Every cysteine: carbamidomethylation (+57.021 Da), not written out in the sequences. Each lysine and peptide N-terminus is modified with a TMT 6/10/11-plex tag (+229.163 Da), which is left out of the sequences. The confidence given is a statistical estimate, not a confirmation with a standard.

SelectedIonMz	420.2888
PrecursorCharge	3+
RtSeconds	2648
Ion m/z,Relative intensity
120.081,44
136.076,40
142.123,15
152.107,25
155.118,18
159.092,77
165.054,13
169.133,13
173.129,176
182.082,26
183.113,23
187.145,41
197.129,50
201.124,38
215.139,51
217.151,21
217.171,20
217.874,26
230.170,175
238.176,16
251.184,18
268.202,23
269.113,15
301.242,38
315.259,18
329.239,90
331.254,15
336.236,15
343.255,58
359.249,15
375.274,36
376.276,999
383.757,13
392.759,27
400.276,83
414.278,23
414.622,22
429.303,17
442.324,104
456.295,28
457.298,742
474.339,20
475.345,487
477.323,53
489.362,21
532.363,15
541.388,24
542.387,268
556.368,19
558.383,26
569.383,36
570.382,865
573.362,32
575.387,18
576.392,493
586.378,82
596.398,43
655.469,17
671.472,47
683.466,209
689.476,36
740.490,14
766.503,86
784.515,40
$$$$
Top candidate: VAGILTVK
Chance of being right: 0.99
Mods: only the fixed ones | Chemical formula: C53[13C]8H109N11[15N]2O14 | Theoretical neutral mass: 1257.8426 Da | Matched intensity: 82% | Bond coverage: 7 of 7 | Source protein: Aconitate hydratase, mitochondrial (Aco2, Q9ER34) | Observed mass: 1257.845 Da | Stretches of unproven order: none
Fragment assignments: 376.276 y1; 570.382 b4; 457.298 b3; 576.392 y3; 475.345 y2; 542.387 a4; 683.466 b5; 173.129 internal TV-CO; 230.170 tag ion; 329.239 b1; 766.503 b6-H2O; 400.276 b2; 215.139 internal LT; 197.129 internal LT-H2O; 671.472 y4-H2O; 187.145 internal LT-CO; 784.515 b6; 301.242 a1; 201.124 internal TV; 689.476 y4; 558.383 y3-H2O; 183.113 internal TV-H2O; 429.303 a3; 655.469 a5; 238.176 y2++; 336.236 y4-H2O++; 359.249 y1-NH3

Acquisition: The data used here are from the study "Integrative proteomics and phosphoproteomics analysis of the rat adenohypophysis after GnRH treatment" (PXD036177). Sample species: Rattus norvegicus. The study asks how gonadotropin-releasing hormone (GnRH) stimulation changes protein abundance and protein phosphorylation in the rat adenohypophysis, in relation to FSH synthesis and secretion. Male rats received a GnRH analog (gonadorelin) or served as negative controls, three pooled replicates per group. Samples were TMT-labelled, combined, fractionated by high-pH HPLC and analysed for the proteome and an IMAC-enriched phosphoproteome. Conditions of this sample: material: adenohypophysis; multiplexed conditions: negative control and GnRH (gonadorelin) treated. Digested with trypsin. Mass spectrometer Q Exactive HF, fragmentation HCD.